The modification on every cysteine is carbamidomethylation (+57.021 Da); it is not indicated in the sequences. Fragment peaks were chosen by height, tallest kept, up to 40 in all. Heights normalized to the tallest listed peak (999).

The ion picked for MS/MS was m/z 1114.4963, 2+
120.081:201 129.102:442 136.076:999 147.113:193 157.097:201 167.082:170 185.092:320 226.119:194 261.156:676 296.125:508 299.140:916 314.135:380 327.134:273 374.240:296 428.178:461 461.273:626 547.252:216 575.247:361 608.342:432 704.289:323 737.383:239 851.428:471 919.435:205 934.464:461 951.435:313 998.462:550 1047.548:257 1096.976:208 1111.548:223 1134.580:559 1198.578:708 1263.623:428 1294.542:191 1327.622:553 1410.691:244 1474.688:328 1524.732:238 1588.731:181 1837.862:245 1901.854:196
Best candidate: YYPSENFESIM[Oxidation]NEFSLNK
Conf.: high
Other possibilities: none
Elemental formula: C100H142N22O34S
Precursor error: +0.0 ppm
Matched intensity: 95%
Peaks accounted for: 136.076 (imm. Y) | 299.140 (a2) | 1198.578 (y10) | 261.156 (y2) | 461.273 (y4) | 1134.580 (y10-CH4SO) | 1327.622 (y11) | 998.462 (y8) | 296.125 (PSE-H2O internal) | 851.428 (y7) | 428.178 (PSEN internal) | 934.464 (y8-CH4SO) | 129.102 (y1-H2O) | 608.342 (y5) | 1263.623 (y11-CH4SO) | 314.135 (PSE internal) | 575.247 (PSENF internal) | 1474.688 (y12) | 704.289 (PSENFE internal) | 185.092 (PS internal) | 951.435 (y16^2) | 374.240 (y3) | 327.134 (b2) | 1047.548 (y9-CH4SO) | 1837.862 (y16-CH4SO) | 1410.691 (y12-CH4SO) | 737.383 (y6) | 1524.732 (y13-CH4SO) | 1111.548 (y9) | 919.435 (y16-CH4SO^2) | 157.097 (PS-CO internal) | 120.081 (imm. F) | 1901.854 (y16) | 147.113 (y1) | 1588.731 (y13) | 167.082 (PS-H2O internal)

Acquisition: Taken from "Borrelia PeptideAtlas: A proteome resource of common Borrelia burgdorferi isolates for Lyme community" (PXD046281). The biological material was derived from Borreliella burgdorferi. Conditions of this sample: run type: fraction series; strain: B31-5A4; extract: total proteome, high pH reversed-phase fractionation; fraction: fraction 5.